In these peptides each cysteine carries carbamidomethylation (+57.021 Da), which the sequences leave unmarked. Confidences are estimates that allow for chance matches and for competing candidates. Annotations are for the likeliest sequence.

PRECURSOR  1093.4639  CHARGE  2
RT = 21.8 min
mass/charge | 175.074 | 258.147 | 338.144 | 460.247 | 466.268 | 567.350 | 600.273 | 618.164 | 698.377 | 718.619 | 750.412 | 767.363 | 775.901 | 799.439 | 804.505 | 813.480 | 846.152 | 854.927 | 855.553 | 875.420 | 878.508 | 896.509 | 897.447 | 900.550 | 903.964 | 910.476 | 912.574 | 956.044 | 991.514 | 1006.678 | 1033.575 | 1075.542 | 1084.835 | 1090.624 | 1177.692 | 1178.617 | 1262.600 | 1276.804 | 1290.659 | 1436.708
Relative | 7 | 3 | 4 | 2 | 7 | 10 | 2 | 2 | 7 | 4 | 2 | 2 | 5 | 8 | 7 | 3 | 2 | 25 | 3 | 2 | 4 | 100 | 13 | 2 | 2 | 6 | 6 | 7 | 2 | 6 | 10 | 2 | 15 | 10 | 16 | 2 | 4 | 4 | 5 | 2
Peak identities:
b2: 175.074
Sequences that fit:
#1 SSTSDTGNCVSGHPTMTQYR	tentative, 60%
#2 other	tentative, 40%

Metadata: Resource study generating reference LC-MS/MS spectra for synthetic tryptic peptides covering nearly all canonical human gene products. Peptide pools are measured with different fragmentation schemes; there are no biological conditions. Sample conditions: run type: standard. Fragmentation method: HCD. The peptides are synthetic standards.